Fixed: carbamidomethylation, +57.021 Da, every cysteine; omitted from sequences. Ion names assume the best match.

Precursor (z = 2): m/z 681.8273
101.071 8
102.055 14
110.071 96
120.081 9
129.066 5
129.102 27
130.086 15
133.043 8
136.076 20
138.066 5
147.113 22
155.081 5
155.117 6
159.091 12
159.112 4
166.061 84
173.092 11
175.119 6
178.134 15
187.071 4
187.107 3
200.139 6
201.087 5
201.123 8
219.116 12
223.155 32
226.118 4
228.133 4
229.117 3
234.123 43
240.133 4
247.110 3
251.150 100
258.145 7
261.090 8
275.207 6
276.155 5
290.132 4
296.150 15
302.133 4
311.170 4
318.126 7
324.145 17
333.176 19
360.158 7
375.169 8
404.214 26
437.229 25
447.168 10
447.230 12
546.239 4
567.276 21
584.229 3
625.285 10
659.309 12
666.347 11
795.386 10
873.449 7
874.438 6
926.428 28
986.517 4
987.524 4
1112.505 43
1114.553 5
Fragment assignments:
y1 147.113
y2 276.155
y3 333.176
y4 404.214
y5 567.276
y6 666.347
y7 795.386
y8 926.428
y9 1112.505
y10^2 625.285
b2 251.150
b3 437.229
y1-H2O 129.102
y1-NH3 130.086
y2-H2O 258.145
a2 223.155
internal-AG-CO 101.071
internal-AG 129.066
internal-GE 187.071
internal-EV-CO 201.123
internal-EV 229.117
internal-ME 261.090
internal-WM-CO 290.132
internal-HW-CO 296.150
internal-WM 318.126
internal-HW 324.145
internal-MEV 360.158
internal-WME 447.168
internal-WMEV 546.239
internal-HWME 584.229
immonium E 102.055
immonium H 110.071
immonium Y 136.076
immonium W 159.091
Candidate peptides:
1. IHWMEVYAGEK: 0.99
Molecular formula: C63H91N15O17S
Precursor error: -2.8 ppm
Bond coverage: 10 of 10
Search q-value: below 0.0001
Species: Bordetella bronchiseptica
Measured neutral mass: 1361.640 Da
Residues whose order the peaks leave open: none

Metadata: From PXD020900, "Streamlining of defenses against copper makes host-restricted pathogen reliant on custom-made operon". Derived from Bordetella bronchiseptica. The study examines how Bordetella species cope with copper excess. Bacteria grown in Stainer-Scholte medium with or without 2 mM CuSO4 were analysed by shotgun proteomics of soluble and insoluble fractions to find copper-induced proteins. The sample: material: cells; medium: Stainer-Scholte medium. Protease used: trypsin. Instrument used: Q Exactive.